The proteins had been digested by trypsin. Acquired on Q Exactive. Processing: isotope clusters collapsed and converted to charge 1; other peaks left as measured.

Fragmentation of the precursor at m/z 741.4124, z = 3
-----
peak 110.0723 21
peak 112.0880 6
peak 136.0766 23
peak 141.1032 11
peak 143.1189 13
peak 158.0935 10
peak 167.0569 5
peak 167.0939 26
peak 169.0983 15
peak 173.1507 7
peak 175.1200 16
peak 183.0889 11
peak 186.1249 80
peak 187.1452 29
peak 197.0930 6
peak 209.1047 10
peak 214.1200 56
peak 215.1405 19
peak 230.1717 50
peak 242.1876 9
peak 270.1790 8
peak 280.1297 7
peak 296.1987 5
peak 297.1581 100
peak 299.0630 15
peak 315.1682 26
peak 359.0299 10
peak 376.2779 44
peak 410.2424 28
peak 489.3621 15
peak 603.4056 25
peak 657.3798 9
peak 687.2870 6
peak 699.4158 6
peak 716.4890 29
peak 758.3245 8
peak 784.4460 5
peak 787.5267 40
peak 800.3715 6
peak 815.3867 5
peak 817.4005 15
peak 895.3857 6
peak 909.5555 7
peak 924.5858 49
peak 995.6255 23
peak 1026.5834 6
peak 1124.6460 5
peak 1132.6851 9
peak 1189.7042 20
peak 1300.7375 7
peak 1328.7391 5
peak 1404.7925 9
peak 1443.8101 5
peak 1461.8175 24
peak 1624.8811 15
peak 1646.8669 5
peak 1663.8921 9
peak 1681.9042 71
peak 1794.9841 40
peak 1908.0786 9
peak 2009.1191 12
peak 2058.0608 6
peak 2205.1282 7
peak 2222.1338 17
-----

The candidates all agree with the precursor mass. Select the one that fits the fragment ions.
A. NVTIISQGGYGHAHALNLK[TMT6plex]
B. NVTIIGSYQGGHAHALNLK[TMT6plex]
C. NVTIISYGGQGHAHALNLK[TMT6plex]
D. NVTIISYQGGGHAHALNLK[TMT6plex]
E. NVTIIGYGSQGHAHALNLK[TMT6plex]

E - NVTIIGYGSQGHAHALNLK[TMT6plex]. Tally of matched b and y ions: 15 for A, 16 for B, 15 for C, 15 for D and 18 for E.

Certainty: near certain
What each peak is: imm. H 110.0723, imm. Y 136.0766, a2 186.1249, internal TI-CO 187.1452, b2-NH3 197.0930, internal HA 209.1047, b2 214.1200, internal TI 215.1405, intact tag 230.1717, b3-H2O 297.1581, b3 315.1682, y1 376.2779, b4-H2O 410.2424, y2 489.3621, y3 603.4056, y4 716.4890, y5 787.5267, y6 924.5858, y7 995.6255, y8 1132.6851, y9 1189.7042, y10-NH3 1300.7375, y11 1404.7925, y12-H2O 1443.8101, y12 1461.8175, y13 1624.8811, y14-H2O 1663.8921, y14 1681.9042, y15 1794.9841, y16 1908.0786, y17 2009.1191